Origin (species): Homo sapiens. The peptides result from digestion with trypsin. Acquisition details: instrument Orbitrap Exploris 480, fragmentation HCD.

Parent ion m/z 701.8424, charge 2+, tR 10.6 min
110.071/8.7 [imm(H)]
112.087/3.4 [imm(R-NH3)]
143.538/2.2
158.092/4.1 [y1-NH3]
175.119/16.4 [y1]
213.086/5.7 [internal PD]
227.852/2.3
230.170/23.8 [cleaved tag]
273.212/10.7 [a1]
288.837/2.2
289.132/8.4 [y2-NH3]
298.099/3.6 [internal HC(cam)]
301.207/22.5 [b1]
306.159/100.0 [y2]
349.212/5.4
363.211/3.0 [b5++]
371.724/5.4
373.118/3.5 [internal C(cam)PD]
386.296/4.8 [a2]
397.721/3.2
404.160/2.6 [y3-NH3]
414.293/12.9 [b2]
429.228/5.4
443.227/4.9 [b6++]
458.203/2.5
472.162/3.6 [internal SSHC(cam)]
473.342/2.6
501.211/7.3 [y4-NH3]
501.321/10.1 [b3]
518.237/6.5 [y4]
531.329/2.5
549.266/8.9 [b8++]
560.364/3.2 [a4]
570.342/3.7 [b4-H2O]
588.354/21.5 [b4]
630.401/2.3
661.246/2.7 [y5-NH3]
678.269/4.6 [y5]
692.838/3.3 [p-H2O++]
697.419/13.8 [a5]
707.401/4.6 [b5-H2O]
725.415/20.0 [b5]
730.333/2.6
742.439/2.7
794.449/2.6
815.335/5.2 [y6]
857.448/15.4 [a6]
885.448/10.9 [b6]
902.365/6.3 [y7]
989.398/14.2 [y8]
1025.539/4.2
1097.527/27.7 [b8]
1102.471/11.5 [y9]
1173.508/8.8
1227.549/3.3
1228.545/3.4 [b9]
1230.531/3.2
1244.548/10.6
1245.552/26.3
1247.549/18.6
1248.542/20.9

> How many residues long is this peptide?
It contains 10 residues.

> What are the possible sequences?
(tmt)-ALSSHC(cam)PDMR
Confidence: confident

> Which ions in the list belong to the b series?
b1, b2, b3, b4, b5, b6, b8 and b9.